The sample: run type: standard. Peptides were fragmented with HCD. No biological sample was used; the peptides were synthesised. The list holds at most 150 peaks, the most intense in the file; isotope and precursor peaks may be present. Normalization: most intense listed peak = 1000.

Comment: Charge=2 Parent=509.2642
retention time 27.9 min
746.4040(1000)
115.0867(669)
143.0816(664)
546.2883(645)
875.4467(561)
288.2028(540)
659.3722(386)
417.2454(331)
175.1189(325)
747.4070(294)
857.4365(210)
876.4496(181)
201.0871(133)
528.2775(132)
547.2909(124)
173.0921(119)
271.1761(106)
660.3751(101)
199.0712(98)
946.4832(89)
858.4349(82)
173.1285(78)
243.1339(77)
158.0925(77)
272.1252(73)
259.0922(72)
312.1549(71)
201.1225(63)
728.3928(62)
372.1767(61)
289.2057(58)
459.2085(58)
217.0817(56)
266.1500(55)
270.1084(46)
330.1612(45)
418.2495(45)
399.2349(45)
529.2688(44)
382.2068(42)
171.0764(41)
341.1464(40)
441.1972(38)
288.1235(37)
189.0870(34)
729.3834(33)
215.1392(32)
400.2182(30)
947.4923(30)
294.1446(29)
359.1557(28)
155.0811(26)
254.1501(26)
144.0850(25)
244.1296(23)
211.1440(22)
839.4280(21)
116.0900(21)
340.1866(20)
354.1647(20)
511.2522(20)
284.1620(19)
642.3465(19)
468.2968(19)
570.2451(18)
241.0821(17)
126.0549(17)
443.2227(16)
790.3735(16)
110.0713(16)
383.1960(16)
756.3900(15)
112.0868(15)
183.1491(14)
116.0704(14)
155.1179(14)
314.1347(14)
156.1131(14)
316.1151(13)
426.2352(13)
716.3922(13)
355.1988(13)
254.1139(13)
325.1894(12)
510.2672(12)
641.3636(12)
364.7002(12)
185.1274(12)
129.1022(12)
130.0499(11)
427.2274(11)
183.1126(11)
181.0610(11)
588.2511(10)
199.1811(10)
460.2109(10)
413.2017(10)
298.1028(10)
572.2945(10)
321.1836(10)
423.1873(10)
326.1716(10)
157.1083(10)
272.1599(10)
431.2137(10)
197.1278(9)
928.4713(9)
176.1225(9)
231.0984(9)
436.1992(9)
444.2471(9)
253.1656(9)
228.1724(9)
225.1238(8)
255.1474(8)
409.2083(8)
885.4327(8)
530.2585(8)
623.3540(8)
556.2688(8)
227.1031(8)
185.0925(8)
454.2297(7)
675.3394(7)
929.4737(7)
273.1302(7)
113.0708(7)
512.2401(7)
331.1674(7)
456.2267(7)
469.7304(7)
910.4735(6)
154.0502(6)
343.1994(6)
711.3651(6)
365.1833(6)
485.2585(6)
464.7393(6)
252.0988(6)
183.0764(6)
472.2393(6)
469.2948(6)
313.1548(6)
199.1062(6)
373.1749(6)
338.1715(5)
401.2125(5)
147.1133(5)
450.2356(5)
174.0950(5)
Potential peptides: {"AAESLEELR": "firm, 99%"}
PTMs: none; Molecular formula: C42H72N12O17; Monoisotopic mass: 1016.5138 Da; Error: +0.0 ppm; Order not fixed by the main ion series: none
Peak annotations: y1 (175.1189) | y2 (288.2028) | y3 (417.2454) | y4 (546.2883) | y5 (659.3722) | y6 (746.4040) | y7 (875.4467) | y8 (946.4832) | b2 (143.0816) | b3 (272.1252) | b4 (359.1557) | b5 (472.2393) | y1-H2O (157.1083) | y1-NH3 (158.0925) | y2-NH3 (271.1761) | y3-H2O (399.2349) | y3-NH3 (400.2182) | y4-H2O (528.2775) | y5-H2O (641.3636) | y5-NH3 (642.3465) | y5-H2O^2 (321.1836) | y6-H2O (728.3928) | y6-NH3 (729.3834) | y6-H2O^2 (364.7002) | y7-H2O (857.4365) | y8-H2O (928.4713) | y8-H2O^2 (464.7393) | b3-H2O (254.1139) | b4-H2O (341.1464) | b5-H2O (454.2297) | a2 (115.0867) | a3 (244.1296) | a5 (444.2471) | internal AE-CO (173.0921) | internal SL-CO (173.1285) | internal AE-H2O (183.0764) | internal SL-H2O (183.1126) | internal ES-CO (189.0870) | internal ES-H2O (199.0712) | internal AE (201.0871) | internal SL (201.1225) | internal LE-CO (215.1392) | internal ES (217.0817) | internal LE-H2O (225.1238) | internal EE-CO (231.0984) | internal EE-H2O (241.0821) | internal LE (243.1339) | internal EE (259.0922) | internal LEE-H2O (354.1647) | internal LEE (372.1767) | internal ESLE (459.2085) | internal LEEL (485.2585) | imm R-NH3 (112.0868) | a2+i (116.0900) | b2+i (144.0850) | internal AE-CO+i (174.0950) | y1+i (176.1225) | b3+i (273.1302) | y2+i (289.2057) | y3+i (418.2495) | internal ESLE+i (460.2109) | y4+i (547.2909) | y5+i (660.3751) | y6+i (747.4070) | y7-H2O+i (858.4349) | y7+i (876.4496) | y8-H2O+i (929.4737) | y8+i (947.4923)